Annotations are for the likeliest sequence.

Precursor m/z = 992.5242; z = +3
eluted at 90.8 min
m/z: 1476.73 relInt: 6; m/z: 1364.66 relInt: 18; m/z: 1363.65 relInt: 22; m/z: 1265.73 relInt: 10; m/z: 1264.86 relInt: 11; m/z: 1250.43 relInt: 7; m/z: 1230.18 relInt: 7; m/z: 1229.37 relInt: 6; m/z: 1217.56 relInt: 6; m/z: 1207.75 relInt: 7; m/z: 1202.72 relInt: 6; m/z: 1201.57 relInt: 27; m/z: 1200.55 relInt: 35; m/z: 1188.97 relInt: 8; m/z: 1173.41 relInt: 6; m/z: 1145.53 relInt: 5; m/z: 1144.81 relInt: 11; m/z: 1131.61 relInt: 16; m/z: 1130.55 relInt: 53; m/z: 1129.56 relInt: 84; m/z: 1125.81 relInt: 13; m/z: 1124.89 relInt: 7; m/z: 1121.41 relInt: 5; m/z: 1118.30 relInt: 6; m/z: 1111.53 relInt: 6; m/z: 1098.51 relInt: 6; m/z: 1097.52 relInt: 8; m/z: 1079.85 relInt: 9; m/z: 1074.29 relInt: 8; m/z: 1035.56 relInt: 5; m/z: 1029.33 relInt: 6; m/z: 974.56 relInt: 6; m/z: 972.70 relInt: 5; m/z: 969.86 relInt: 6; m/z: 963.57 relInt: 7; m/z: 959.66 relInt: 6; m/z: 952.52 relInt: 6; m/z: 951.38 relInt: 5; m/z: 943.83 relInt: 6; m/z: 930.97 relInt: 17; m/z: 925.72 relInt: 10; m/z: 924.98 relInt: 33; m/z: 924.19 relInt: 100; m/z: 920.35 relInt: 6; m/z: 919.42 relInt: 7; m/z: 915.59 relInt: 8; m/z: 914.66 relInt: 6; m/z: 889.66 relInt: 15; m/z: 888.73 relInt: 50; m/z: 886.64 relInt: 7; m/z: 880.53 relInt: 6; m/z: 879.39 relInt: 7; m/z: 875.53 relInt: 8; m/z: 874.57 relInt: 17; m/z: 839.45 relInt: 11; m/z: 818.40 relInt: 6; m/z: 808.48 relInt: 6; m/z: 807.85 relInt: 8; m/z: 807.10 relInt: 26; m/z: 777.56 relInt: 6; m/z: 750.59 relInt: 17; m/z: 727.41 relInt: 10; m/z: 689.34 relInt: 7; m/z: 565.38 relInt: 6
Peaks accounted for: 689.34 = y7; 818.40 = y8 +E; 919.42 = y9 +T; 1129.56 = y11 +PL; 565.38 = y11++; 1200.55 = y12 +A; 1363.65 = y13 +Y; 1476.73 = y14 +L; 727.41 = b6; 952.52 = b9 +PGA; 750.59 = b14++; 807.10 = b15++ +L; 888.73 = b16++ +Y; 924.19 = b17++ +A; 972.70 = b18++ +P; 1029.33 = b19++ +L; 1079.85 = b20++ +T; 1229.37 = b23++ +EGL; 1264.86 = b24++ +A; 1111.53 = y11-H2O; 1035.56 = b10-H2O; 1130.55 = y11 13C; 1201.57 = y12 13C; 1364.66 = y13 13C
Assignment: VRWDAVPGATGYLILYAPLTEGLAGDEK 90%
Mods: none
Chemical formula: C137H211N33O41
Precursor mass error: +2.3 ppm
Share of listed intensity explained: 60%
From protein: Collagen alpha-1(XIV) chain (Col14a1, Q80X19)
Residues: 462-489
Organism: Mus musculus
Order not shown by the fragments: V1-V6, P7-A9, T10-I14, G22-L23, G25-K28

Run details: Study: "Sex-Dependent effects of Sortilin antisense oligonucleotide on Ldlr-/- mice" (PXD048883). Origin (species): Mus musculus. Sample conditions: material: aortic arch; genotype: Ldlr knockout; medium: high-fat diet; time: 15 weeks of treatment; treatment: control antisense oligonucleotide (ASO-CT). Protease used: trypsin. Instrument = Orbitrap Fusion Lumos; fragmentation = CID. Fragment m/z values are accurate only to about 0.5.